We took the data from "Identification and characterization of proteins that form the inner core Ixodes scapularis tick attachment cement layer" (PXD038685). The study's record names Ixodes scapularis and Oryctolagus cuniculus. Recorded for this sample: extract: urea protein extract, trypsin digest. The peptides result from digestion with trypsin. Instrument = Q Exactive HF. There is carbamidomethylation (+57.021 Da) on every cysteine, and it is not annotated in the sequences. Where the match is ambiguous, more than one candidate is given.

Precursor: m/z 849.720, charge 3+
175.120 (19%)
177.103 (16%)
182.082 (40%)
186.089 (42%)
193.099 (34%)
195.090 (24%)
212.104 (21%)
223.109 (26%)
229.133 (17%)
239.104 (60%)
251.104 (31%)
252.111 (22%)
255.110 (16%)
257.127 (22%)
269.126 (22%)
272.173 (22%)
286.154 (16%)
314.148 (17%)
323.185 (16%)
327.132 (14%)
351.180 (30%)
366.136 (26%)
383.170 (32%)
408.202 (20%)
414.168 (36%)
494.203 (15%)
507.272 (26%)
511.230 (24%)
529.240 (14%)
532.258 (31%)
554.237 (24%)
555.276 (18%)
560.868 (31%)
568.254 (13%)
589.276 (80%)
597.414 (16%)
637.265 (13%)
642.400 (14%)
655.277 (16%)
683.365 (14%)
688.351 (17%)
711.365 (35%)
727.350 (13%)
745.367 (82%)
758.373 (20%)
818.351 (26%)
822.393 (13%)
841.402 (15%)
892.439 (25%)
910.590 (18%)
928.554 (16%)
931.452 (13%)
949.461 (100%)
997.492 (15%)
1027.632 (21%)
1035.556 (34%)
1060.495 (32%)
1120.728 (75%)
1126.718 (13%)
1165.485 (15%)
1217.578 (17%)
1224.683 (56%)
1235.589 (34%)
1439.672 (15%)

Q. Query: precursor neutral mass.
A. By the relation M = (m/z − 1.00728) × 3, M is 2546.138 Da.

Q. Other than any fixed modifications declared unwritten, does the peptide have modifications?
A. None to report.

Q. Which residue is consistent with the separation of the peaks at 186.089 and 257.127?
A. Gap 71.038: alanine (A), residue mass 71.037.

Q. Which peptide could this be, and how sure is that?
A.
  GGAAGSQGSYGSQGFGTQGFGVGHGVGY	99%

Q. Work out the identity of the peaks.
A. {"182.082": "y1", "239.104": "y2", "532.258": "y5", "589.276": "y6", "688.351": "y7", "745.367": "y8", "892.439": "y9", "949.461": "y10", "1235.589": "y13", "1439.672": "y15", "186.089": "b3", "257.127": "b4", "314.148": "b5", "529.240": "b7", "1060.495": "y11-17", "1217.578": "y13-18", "383.170": "b6-18", "511.230": "b7-18", "568.254": "b8-18", "818.351": "b10-18", "229.133": "a4", "286.154": "a5", "195.090": "internal GH", "223.109": "internal SY-28", "251.104": "internal SY", "252.111": "internal GHG", "351.180": "internal GVGH"}

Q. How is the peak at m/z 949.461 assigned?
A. m/z 949.461 is identified as y10, representing the last 10 residues (GFGVGHGVGY), charge 1+.

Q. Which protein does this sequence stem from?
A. Putative conserved secreted protein (A0A4D5RII3, Ixodes scapularis), residues 137 to 164 (not unique: other genes encoding it, 1).

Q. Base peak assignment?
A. Ion y10 is the peak at m/z 949.461: the last 10 residues (GFGVGHGVGY), charge 1+.